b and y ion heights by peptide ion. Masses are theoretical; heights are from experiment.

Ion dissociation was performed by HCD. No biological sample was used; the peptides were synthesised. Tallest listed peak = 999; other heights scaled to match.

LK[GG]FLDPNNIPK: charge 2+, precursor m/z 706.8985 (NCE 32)
147.113 80 y1
244.166 829 y2
356.229 280 b2
357.250 60 y3
414.734 10 b6^2+
471.293 40 y4
503.298 280 b3
528.777 40 b8^2+
529.287 20 y9^2+
585.336 20 y5
616.382 90 b4
650.356 160 y10^2+
682.388 969 y6
731.409 220 b5
797.415 320 y7
910.499 330 y8
942.504 60 b7
1056.547 180 b8
1057.568 999 y9
1169.631 190 b9
1299.706 20 y10

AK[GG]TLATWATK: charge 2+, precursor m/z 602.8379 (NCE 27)
147.113 70 y1
248.160 110 y2
314.182 350 b2
319.198 100 y3
415.230 180 b3
505.277 100 y4
528.314 50 b4
567.319 220 y9^2+
606.325 320 y5
677.362 250 y6
700.399 30 b6
790.446 420 y7
886.478 20 b7
891.493 999 y8
957.515 30 b8
1058.563 20 b9

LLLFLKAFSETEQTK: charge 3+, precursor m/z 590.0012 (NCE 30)
147.113 30 y1
227.175 380 b2
248.160 40 y2
303.658 10 y5^2+
340.259 50 b3
376.219 20 y3
487.328 10 b4
505.262 30 y4
584.796 200 y10^2+
606.309 80 y5
641.338 180 y11^2+
714.872 370 y12^2+
735.352 50 y6
771.414 999 y13^2+
799.544 20 b7
822.384 140 y7
827.956 190 y14^2+
969.452 150 y8
1040.490 260 y9
1168.584 90 y10
1281.668 20 y11

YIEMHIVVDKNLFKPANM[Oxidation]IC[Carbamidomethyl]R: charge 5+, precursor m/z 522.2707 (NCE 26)
175.119 166 y1
277.155 749 b2
298.138 166 y4^2+
335.150 333 y2
439.205 333 y7^2+
448.234 500 y3
503.267 333 y12^3+
541.610 166 y13^3+
574.632 333 y14^3+
576.786 749 y9^2+
595.269 166 y4
607.655 500 y15^3+
633.328 749 y10^2+
645.350 333 y16^3+
674.297 166 b5
690.350 999 y11^2+
691.036 749 y17^3+
734.716 250 y18^3+
877.402 583 y7

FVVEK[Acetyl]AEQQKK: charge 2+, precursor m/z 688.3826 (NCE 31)
147.113 130 y1
247.144 999 b2
275.208 120 y2
346.213 180 b3
403.266 100 y3
451.259 170 y7^2+
475.255 80 b4
515.780 240 y8^2+
531.325 150 y4
565.314 979 y9^2+
614.848 140 y10^2+
645.361 60 b5
660.367 290 y5
716.398 50 b6
731.405 639 y6
845.440 10 b7
901.510 529 y7
1030.553 769 y8
1101.557 10 b9
1129.621 929 y9
1228.690 30 y10

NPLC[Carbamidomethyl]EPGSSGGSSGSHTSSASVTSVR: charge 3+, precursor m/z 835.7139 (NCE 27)
175.119 20 y1
212.103 90 b2
325.187 190 b3
462.267 20 y4
485.218 80 b4
566.291 20 y11^2+
614.260 160 b5
648.367 20 y6
681.834 10 y14^2+
719.405 20 y7
753.861 10 y16^2+
756.313 10 b16^2+
782.372 50 y17^2+
806.437 20 y8
806.836 10 b17^2+
825.888 60 y18^2+
869.404 40 y19^2+
893.469 50 y9
897.914 60 y20^2+
946.441 999 y21^2+
994.516 50 y10
1010.962 160 y22^2+
1072.961 10 b23^2+
1090.977 280 y23^2+
1131.575 10 y11
1147.519 50 y24^2+

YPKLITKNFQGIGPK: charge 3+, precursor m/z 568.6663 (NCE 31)
147.113 258 y1
244.166 224 y2
261.123 258 b2
301.187 379 y3
373.713 34 y7^2+
389.218 138 b3
414.271 34 y4
422.768 121 b7^2+
430.735 34 y8^2+
471.293 431 y5
479.790 155 b8^2+
494.782 189 y9^2+
502.302 207 b4
545.306 327 y10^2+
553.324 69 b9^2+
599.351 293 y6
601.848 482 y11^2+
615.386 155 b5
645.864 69 b11^2+
658.390 999 y12^2+
702.406 103 b12^2+
716.434 172 b6
722.438 999 y13^2+
730.917 86 b13^2+
746.420 534 y7
770.964 878 y14^2+
844.529 86 b7
860.462 586 y8
988.557 103 y9
1089.605 121 y10
1202.689 34 y11
1315.773 34 y12

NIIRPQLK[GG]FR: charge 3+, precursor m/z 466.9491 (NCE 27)
228.134 40 b2
322.187 30 y2
451.764 20 y6^2+
529.815 100 y7^2+
564.325 30 y3
586.357 999 y8^2+
642.899 70 y9^2+
677.409 10 y4
902.521 30 y6